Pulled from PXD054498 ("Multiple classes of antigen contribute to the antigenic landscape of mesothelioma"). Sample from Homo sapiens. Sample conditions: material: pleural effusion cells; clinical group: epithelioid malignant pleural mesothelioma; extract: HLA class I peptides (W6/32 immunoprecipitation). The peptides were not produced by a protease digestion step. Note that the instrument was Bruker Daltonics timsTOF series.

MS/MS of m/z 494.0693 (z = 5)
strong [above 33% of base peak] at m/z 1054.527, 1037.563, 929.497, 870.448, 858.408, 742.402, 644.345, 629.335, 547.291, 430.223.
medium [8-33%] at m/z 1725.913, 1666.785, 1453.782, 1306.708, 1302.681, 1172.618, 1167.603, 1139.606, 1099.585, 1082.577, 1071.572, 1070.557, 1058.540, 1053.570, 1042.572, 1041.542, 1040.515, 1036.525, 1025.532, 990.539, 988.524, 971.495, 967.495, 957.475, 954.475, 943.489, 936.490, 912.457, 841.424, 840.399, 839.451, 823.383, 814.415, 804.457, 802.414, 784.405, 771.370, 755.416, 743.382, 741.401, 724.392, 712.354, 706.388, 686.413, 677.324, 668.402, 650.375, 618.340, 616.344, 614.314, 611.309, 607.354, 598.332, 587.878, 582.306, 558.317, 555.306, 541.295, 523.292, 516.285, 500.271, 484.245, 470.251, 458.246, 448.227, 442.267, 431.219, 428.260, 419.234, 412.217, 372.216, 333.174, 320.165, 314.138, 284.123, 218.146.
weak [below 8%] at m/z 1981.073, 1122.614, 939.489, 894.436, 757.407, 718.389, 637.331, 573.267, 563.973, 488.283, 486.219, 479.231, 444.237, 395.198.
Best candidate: PVYRQPPESLKLEAGDKKPDAK
Probability: 0.99
PTMs: none
Chemical formula: C110H180N30O34
Calculated mass: 2465.3278 Da
Precursor mass error: -7.2 ppm
Matched intensity: 47%
Bonds covered: 14 of 21
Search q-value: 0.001
Source protein: NADH dehydrogenase [ubiquinone] iron-sulfur protein 3, mitochondrial (NDUFS3, O75489)
Protein's organism: Homo sapiens
Measured neutral mass: 2465.310 Da
Order not shown by the fragments: P1-V2, Y3-R4, P7-E8, K11-L12, A14-D16, A21-K22
Explained peaks:
m/z 218.146: y2
m/z 284.123: int PDA
m/z 333.174: y3
m/z 372.216: int DKK
m/z 412.217: y4-H2O
m/z 419.234: int VYR
m/z 430.223: y4
m/z 431.219: y4 13C
m/z 442.267: int KLEA
m/z 448.227: int YRQ
m/z 470.251: b12+++
m/z 484.245: b8++
m/z 516.285: b4
m/z 541.295: y5-NH3
m/z 547.291: int VYRQ
m/z 555.306: int PESLK
m/z 558.317: y5
m/z 616.344: a5
m/z 644.345: b5
m/z 650.375: y12++
m/z 668.402: y6-H2O
m/z 686.413: y6
m/z 724.392: b6-NH3
m/z 741.401: b6
m/z 757.407: y20+++
m/z 784.405: y7-NH3
m/z 841.424: y8-NH3
m/z 912.457: y9-NH3
m/z 929.497: y9
m/z 939.489: a8
m/z 967.495: b8
m/z 1036.525: b9-H2O
m/z 1040.515: y10-H2O
m/z 1041.542: y10-NH3
m/z 1054.527: b9
m/z 1058.540: y10
m/z 1139.606: a10
m/z 1167.603: b10
m/z 1725.913: y16